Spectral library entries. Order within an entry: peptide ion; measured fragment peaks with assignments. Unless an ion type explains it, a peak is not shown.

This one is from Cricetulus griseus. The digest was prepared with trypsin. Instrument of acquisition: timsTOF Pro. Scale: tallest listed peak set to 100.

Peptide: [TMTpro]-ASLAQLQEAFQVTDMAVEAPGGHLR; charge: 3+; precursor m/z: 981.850
1145.648, 100% "b8"
775.463, 66% "b5"
1216.686, 65% "b9"
888.553, 64% "b6"
636.352, 48% "y6"
120.082, 47% "F immonium"
836.430, 34% "y8"
707.393, 21% "y7"
647.402, 19% "b4"
1006.543, 17% "y10"
371.194, 15% "internal-LQE"
935.509, 15% "y9"
1673.931, 13% "b13-H2O"
1353.646, 11% "y13"
1128.630, 11% "b8-NH3"
463.289, 10% "b2"
1016.598, 9% "b7"
1137.584, 8% "y11"
Estimated confidence: very high

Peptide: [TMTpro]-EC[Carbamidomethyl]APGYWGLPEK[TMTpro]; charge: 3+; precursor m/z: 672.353
677.412, 100% "y3"
159.093, 91% "W immonium"
136.076, 77% "Y immonium"
665.321, 71% "b3"
819.395, 49% "b5"
982.460, 36% "b6"
594.282, 29% "b2"
580.360, 24% "y2"
1225.561, 21% "b8"
637.328, 19% "a3"
954.467, 18% "a6"
451.319, 16% "y1"
434.256, 9% "b1"
847.513, 5% "y5"
566.291, 4% "a2"
791.399, 4% "y11++"
406.259, 4% "a1"
Estimated confidence: very high